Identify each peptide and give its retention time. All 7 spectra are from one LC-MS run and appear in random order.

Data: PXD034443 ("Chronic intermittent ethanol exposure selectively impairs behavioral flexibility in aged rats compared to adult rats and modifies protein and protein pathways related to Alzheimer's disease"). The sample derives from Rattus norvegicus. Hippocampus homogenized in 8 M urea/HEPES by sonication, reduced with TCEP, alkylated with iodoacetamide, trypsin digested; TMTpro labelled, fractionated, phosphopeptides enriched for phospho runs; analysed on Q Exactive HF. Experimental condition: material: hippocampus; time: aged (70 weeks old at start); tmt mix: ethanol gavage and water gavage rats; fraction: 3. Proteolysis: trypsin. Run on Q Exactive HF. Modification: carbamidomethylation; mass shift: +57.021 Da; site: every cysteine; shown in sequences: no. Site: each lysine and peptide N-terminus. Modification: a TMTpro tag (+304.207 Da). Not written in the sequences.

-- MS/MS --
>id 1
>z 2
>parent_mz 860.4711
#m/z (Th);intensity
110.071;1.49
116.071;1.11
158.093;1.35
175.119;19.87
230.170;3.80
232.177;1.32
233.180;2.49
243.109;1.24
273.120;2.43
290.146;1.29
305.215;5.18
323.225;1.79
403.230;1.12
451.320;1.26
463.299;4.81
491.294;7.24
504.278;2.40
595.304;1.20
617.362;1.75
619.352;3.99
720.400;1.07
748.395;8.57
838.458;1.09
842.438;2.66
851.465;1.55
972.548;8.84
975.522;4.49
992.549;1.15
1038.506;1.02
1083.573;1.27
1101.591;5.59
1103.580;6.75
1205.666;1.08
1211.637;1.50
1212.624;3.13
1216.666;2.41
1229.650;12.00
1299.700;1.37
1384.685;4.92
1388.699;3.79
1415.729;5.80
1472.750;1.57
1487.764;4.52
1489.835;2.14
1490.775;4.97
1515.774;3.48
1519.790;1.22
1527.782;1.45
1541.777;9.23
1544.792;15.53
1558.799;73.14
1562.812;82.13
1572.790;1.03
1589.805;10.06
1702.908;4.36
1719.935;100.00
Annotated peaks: {"y1": 175.119, "y2": 290.146, "y3": 403.230, "y4": 504.278, "y5": 617.362, "y8": 972.548, "y9": 1101.591, "y10": 1229.650, "b1": 491.294, "b2": 619.352, "b3": 748.395, "b5": 975.522, "b6": 1103.580, "b7": 1216.666, "y1-17": 158.093, "y2-17": 273.120, "y7-17": 842.438, "y9-18": 1083.573, "y10-18": 1211.637, "y10-17": 1212.624, "b8-18": 1299.700, "a1": 463.299, "a3": 720.400, "prec-18^2": 851.465, "prec": 1719.935, "whole tag": 305.215}
Top hit: WQELNQLTIDR
How sure: 99%
Eluted at 77.5 min

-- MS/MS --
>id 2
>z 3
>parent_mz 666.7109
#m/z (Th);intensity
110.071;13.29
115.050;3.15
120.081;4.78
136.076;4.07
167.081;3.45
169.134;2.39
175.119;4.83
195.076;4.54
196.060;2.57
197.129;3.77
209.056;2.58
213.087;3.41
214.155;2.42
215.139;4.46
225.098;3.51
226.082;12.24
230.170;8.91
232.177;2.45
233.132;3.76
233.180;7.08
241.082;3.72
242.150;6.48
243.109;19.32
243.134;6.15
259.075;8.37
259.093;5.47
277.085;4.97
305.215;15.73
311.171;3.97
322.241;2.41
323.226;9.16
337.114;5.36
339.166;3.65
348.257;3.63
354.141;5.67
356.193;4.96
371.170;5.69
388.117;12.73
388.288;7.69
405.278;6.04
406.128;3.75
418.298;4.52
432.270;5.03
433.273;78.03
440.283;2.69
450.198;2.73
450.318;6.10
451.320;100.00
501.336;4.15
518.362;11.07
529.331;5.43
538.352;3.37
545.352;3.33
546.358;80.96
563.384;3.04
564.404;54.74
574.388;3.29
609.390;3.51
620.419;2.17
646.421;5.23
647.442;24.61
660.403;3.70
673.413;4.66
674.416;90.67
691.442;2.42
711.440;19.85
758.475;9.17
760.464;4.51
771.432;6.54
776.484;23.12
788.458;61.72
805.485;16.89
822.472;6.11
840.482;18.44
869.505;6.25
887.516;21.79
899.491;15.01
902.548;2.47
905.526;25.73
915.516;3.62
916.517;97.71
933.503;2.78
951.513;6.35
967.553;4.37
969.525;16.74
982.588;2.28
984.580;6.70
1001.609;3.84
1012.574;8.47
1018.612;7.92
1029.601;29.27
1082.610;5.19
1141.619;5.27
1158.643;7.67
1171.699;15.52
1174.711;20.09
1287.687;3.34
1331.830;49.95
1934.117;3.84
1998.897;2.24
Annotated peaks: {"y1": 451.320, "y2": 564.404, "y3": 711.440, "y4": 840.482, "y5": 969.525, "y6": 1082.610, "b1": 433.273, "b2": 546.358, "b3": 674.416, "b4": 788.458, "b5": 916.517, "b6": 1029.601, "b7": 1158.643, "b8": 1287.687, "y3-64": 647.442, "y4-64": 776.484, "y4-18": 822.472, "y5-64": 905.526, "y5-18": 951.513, "y6-64": 1018.612, "b2-17": 529.331, "b4-17": 771.432, "b5-17": 899.491, "b6-17": 1012.574, "b7-17": 1141.619, "a1": 405.278, "a2": 518.362, "a3": 646.421, "a4": 760.464, "a6": 1001.609, "int. IQ-28": 214.155, "int. LE-28": 215.139, "int. EE-18": 241.082, "int. IQ": 242.150, "int. QN": 243.109, "int. LE": 243.134, "int. EM[+15.9949]-18": 259.075, "int. EE": 259.093, "int. EM[+15.9949]": 277.085, "int. IQN": 356.193, "int. QNQ": 371.170, "int. EEM[+15.9949]-18": 388.117, "int. EEM[+15.9949]": 406.128, "whole tag": 305.215}
Top hit: QIQNQLEEM[+15.9949]LK
How sure: 99%
Eluted at 65.4 min

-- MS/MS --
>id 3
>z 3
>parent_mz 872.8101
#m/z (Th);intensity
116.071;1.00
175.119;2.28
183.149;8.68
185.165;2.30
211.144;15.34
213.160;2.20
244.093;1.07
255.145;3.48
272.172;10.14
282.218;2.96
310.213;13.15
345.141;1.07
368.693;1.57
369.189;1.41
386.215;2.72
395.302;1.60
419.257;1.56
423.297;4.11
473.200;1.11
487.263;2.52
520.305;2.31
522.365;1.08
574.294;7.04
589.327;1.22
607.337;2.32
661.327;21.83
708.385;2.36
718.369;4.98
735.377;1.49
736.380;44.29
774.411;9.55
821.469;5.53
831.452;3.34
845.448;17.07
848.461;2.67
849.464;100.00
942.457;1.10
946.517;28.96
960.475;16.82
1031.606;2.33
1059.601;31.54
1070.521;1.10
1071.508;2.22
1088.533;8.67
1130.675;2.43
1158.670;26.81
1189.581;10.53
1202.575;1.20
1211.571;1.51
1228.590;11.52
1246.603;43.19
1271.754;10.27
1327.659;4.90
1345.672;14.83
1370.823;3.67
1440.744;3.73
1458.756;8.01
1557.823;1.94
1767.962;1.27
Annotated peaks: {"y1": 175.119, "y2": 272.172, "y3": 386.215, "y4": 487.263, "y5": 574.294, "y6": 661.327, "y7": 774.411, "y8": 845.448, "y9": 960.475, "y10": 1088.533, "y11": 1189.581, "y12": 1246.603, "y13": 1345.672, "y14": 1458.756, "y15": 1557.823, "y17": 1767.962, "b1": 419.257, "b2": 520.305, "b3": 607.337, "b4": 736.380, "b5": 849.464, "b6": 946.517, "b7": 1059.601, "b8": 1158.670, "b9": 1271.754, "b10": 1370.823, "y2-17": 255.145, "y3-17": 369.189, "y9-18": 942.457, "y10-18": 1070.521, "y10-17": 1071.508, "y12-18": 1228.590, "y13-18": 1327.659, "y14-18": 1440.744, "b3-18": 589.327, "b4-18": 718.369, "b5-18": 831.452, "a4": 708.385, "a5": 821.469, "a7": 1031.606, "a8": 1130.675, "int. IP-28": 183.149, "int. LV-28": 185.165, "int. IP": 211.144, "int. LV": 213.160, "int. QD": 244.093, "int. PLV": 310.213, "int. TQD": 345.141, "int. IPLV": 423.297, "int. PLVLV": 522.365}
Top hit: NTSEIPLVLVGTQDAISSTNPR
How sure: 99%
Eluted at 87.7 min

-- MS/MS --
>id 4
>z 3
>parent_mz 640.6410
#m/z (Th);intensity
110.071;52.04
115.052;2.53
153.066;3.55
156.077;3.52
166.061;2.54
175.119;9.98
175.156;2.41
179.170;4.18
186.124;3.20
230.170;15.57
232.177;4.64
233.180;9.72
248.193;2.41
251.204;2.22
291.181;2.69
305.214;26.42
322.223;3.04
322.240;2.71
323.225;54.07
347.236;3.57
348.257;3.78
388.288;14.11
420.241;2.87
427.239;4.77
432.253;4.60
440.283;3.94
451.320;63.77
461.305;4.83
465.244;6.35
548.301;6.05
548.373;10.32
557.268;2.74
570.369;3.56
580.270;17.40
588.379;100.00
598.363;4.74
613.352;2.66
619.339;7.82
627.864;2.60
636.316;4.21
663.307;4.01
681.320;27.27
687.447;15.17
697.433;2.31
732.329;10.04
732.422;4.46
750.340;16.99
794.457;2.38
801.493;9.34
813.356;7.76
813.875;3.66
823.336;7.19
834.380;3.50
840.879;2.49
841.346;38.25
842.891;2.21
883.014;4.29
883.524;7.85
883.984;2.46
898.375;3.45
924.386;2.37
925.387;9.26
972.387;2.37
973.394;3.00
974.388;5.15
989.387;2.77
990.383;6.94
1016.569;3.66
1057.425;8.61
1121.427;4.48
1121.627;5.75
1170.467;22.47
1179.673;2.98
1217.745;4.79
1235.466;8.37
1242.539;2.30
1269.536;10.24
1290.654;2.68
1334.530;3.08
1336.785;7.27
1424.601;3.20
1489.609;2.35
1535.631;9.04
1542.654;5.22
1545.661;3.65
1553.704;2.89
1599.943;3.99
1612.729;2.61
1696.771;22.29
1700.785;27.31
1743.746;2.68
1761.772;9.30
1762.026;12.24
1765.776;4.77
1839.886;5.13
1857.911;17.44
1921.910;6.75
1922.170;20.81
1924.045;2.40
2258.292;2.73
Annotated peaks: {"y1": 451.320, "y2": 588.379, "y3": 687.447, "y4": 801.493, "b1": 465.244, "b2": 580.270, "b3": 681.320, "b4": 841.346, "b5": 972.387, "y2-18": 570.369, "b3-18": 663.307, "b4-18": 823.336, "a4": 813.356, "immonium H": 110.071, "whole tag": 305.214}
Top hit: CDTCMM[+15.9949]NVHK
How sure: 95%
Eluted at 32.7 min

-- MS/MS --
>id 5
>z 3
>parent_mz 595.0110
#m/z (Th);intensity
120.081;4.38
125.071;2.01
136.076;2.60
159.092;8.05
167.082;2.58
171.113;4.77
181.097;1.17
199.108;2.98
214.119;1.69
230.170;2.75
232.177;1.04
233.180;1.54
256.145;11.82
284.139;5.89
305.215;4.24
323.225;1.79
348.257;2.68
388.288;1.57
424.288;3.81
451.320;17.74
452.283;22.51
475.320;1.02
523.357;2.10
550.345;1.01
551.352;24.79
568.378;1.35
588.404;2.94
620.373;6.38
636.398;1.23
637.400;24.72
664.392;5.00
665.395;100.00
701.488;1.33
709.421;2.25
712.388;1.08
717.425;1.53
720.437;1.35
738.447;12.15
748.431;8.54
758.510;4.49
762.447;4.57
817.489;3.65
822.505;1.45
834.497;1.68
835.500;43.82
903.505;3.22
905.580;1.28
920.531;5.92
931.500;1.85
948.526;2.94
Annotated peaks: {"y1": 451.320, "y2": 637.400, "y3": 738.447, "y4": 835.500, "b1": 452.283, "b2": 551.352, "b3": 665.395, "b4": 762.447, "b5": 948.526, "y2-17": 620.373, "y3-18": 720.437, "y4-18": 817.489, "b5-17": 931.500, "a1": 424.288, "a2": 523.357, "a5": 920.531, "int. PT-28": 171.113, "int. PT-18": 181.097, "int. PT": 199.108, "int. VN": 214.119, "int. PW-28": 256.145, "int. PW": 284.139, "immonium F": 120.081, "immonium W": 159.092, "whole tag": 305.215}
Top hit: FVNPWPTWK
How sure: 99%
Eluted at 87.7 min

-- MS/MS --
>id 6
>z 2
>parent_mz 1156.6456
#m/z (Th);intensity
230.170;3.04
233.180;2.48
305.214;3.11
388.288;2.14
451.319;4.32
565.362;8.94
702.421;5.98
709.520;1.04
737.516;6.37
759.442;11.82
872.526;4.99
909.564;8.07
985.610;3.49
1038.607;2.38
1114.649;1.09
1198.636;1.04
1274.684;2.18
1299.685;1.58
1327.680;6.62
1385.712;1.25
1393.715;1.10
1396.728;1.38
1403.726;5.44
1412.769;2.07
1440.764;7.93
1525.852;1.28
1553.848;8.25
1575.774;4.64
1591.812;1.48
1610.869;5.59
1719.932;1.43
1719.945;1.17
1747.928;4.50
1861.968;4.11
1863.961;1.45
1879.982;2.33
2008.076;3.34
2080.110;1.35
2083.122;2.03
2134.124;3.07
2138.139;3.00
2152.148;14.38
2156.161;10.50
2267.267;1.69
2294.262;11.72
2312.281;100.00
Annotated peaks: {"y1": 451.319, "y2": 565.362, "y3": 702.421, "y4": 759.442, "y5": 872.526, "y6": 985.610, "y7": 1114.649, "y8": 1274.684, "y9": 1403.726, "y11": 1575.774, "b1": 737.516, "b3": 909.564, "b4": 1038.607, "b5": 1198.636, "b6": 1327.680, "b7": 1440.764, "b8": 1553.848, "b9": 1610.869, "b10": 1747.928, "b11": 1861.968, "y9-18": 1385.712, "a1": 709.520, "a6": 1299.685, "a7": 1412.769, "a8": 1525.852, "a10": 1719.932, "prec": 2312.281, "whole tag": 305.214}
Top hit: KGDECELLGHNK
How sure: 99%
Eluted at 38.7 min

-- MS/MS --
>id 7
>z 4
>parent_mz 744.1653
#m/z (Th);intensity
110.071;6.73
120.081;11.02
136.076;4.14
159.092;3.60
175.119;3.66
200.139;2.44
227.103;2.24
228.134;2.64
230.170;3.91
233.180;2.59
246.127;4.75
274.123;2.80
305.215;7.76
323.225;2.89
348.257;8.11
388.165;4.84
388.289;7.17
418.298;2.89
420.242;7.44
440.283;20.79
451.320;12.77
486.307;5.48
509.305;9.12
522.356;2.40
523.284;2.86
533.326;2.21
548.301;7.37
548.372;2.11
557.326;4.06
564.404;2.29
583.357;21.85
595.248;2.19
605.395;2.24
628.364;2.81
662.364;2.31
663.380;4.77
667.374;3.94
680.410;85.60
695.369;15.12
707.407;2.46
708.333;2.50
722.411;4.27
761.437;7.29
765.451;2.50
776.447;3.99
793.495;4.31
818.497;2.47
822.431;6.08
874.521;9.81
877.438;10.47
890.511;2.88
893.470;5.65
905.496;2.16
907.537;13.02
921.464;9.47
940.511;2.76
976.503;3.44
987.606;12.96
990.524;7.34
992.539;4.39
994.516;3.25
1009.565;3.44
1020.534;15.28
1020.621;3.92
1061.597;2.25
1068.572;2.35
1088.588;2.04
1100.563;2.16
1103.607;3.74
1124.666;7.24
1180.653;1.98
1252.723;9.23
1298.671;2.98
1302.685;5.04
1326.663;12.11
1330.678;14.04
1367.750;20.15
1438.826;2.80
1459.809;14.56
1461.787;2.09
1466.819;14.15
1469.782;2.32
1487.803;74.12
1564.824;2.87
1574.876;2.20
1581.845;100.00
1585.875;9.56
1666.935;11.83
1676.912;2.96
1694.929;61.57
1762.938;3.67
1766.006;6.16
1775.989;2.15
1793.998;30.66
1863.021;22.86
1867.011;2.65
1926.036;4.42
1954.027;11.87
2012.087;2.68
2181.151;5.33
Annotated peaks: {"y1": 175.119, "y4": 486.307, "y5": 583.357, "y6": 680.410, "y7": 793.495, "y8": 907.537, "y9": 1020.621, "y10": 1180.653, "b1": 418.298, "b2": 533.326, "b3": 662.364, "b4": 761.437, "b5": 874.521, "b6": 987.606, "b7": 1124.666, "b8": 1252.723, "b9": 1367.750, "b10": 1466.819, "b11": 1581.845, "b12": 1694.929, "b13": 1793.998, "b14": 1954.027, "b16": 2181.151, "y6-17": 663.380, "y8-17": 890.511, "b11-17": 1564.824, "b12-18": 1676.912, "b13-18": 1775.989, "a10": 1438.826, "a12": 1666.935, "a13": 1766.006, "a14": 1926.036, "int. IN-28": 200.139, "int. IN": 228.134, "int. CI-28": 246.127, "int. CI": 274.123, "int. CIN": 388.165, "immonium H": 110.071, "whole tag": 305.215}
Top hit: IDEVLLHQDVDLVCINLPPPLTR
How sure: 99%
Eluted at 98.8 min